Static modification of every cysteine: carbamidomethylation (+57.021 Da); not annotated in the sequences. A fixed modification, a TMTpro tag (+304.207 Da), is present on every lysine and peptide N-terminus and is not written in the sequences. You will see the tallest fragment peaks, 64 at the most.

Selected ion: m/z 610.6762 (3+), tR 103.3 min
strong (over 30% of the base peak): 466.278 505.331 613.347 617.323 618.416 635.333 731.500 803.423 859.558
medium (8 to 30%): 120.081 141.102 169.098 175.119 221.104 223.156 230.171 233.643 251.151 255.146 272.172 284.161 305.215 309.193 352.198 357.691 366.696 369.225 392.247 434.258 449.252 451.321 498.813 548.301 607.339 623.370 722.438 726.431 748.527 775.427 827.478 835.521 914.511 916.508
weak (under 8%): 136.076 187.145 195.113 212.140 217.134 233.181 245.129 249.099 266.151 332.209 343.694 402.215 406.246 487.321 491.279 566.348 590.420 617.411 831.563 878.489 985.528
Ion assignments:
ion	m/z
y(4)	466.278
b(6)	803.423
b(4)	635.333
y(5)	613.347
b(4)-H2O	617.323
y(3)	369.225
y(3)-NH3	352.198
y(4)-NH3	449.252
Imm-F	120.081
b(3)	548.301
a(6)	775.427
y(1)	175.119
y(6)	726.431
internal PA	169.098
y(2)	272.172
b(1)	434.258
whole tag	305.215
a(4)	607.339
y(8)	914.511
y(4)++	233.643
y(2)-NH3	255.146
y(7)	827.478
internal PA-CO	141.102
b(7)	916.508
internal PP	195.113
internal FP-CO	217.134
b(2)	491.279
internal FP	245.129
b(8)-H2O	985.528
Candidate: EGGSPALSTLFPPPR (firm, 99%)
Modified residues: only the fixed ones | Theoretical neutral mass: 1829.0008 Da | From protein: Solute carrier family 12 member 9 (Slc12a9, Q66HR0) | Location: 656-670 | Taxon: Rattus norvegicus | Observed mass: 1829.007 Da

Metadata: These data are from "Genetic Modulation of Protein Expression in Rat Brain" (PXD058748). Source organism: Rattus norvegicus. The sample: material: whole brain. The protease used was trypsin. Peptides were fragmented with HCD and the spectra were recorded on Orbitrap Fusion.